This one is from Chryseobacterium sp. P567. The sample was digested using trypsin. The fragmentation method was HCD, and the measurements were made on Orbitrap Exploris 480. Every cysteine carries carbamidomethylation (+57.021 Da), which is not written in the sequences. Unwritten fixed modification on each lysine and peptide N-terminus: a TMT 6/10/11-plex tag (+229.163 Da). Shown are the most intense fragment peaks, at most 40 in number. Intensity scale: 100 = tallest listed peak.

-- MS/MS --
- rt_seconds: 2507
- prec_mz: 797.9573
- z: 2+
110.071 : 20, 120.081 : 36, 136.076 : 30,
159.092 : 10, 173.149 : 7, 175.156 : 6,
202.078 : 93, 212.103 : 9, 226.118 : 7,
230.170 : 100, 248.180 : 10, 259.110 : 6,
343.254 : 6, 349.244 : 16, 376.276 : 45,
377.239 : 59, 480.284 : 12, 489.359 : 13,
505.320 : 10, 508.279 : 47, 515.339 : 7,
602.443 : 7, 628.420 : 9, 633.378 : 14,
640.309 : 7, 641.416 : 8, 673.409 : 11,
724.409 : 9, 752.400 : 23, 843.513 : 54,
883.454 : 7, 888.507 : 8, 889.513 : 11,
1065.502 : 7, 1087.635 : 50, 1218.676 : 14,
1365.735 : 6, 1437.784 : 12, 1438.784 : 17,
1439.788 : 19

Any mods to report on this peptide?
No, nothing to report.

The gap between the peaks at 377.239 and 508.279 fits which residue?
The spacing of 131.040 matches methionine (M), whose residue mass is 131.040.

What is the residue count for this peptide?
It has 9 residues.

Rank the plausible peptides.
FMPFPLQEK [99%]

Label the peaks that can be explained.
120.081	immonium F
230.170	intact tag
349.244	a1
376.276	y1
377.239	b1
480.284	a2
505.320	y2
508.279	b2
633.378	y3
724.409	a4
752.400	b4
843.513	y5
1087.635	y7
1218.676	y8